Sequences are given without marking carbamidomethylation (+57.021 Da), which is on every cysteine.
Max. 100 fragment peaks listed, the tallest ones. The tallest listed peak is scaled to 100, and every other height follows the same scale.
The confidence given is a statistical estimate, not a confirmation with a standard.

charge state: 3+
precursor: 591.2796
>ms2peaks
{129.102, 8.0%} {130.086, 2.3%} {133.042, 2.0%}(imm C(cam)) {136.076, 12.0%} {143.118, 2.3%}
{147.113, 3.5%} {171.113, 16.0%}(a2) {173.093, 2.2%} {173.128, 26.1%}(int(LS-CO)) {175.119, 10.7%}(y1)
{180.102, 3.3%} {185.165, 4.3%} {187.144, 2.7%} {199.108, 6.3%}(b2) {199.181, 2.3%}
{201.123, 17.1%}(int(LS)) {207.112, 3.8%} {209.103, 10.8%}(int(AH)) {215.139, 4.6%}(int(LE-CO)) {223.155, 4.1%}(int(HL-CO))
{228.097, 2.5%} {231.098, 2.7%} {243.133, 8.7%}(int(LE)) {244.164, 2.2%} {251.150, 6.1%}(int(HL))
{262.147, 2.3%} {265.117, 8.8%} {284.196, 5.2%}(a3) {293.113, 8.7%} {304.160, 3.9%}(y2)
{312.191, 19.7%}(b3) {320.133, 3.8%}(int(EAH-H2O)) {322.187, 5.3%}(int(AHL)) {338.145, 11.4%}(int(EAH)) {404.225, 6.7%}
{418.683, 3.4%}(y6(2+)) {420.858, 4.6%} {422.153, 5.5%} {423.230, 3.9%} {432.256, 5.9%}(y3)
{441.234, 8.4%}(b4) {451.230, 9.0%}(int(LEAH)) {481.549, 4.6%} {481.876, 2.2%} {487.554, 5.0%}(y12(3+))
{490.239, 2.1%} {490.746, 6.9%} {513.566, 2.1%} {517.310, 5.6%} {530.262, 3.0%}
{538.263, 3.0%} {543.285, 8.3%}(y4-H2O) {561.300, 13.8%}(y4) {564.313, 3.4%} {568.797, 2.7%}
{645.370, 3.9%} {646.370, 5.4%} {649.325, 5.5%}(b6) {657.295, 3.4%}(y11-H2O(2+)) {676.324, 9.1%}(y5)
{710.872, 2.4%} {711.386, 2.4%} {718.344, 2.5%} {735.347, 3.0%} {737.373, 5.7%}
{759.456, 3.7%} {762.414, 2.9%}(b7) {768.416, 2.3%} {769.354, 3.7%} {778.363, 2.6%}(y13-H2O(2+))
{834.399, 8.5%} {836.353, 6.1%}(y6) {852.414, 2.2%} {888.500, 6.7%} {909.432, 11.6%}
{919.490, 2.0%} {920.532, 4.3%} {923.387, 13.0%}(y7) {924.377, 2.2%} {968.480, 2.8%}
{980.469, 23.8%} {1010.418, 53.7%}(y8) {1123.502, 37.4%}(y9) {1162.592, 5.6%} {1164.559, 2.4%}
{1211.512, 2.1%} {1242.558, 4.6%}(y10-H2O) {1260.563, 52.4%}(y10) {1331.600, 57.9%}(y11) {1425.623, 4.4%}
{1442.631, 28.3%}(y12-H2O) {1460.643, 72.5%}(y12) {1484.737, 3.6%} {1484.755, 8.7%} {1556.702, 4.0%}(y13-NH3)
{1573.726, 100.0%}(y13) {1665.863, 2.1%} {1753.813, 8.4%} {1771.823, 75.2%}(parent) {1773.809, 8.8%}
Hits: {"[+27.9949]-GILEAHLSSCDEKER": "85%"}
Elemental formula: C72H118N22O28S; Monoisotopic mass: 1770.8207 Da; Error: -2.1 ppm; Bond coverage: 13 of 14; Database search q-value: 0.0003; Neutral mass: 1770.817 Da

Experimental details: Species of origin: Arabidopsis thaliana. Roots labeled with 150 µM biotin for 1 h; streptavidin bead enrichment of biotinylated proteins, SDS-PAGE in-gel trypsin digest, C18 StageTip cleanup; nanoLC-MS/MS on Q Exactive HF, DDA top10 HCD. Recorded for this sample: strain: Col-0; material: root; treatment: biotin 150 µM, 1 h; extract: streptavidin pull-down of biotinylated proteins. Digest: trypsin. Instrument of acquisition: Q Exactive HF. Fragment peaks have been charge-reduced to 1+ wherever their charge could be determined.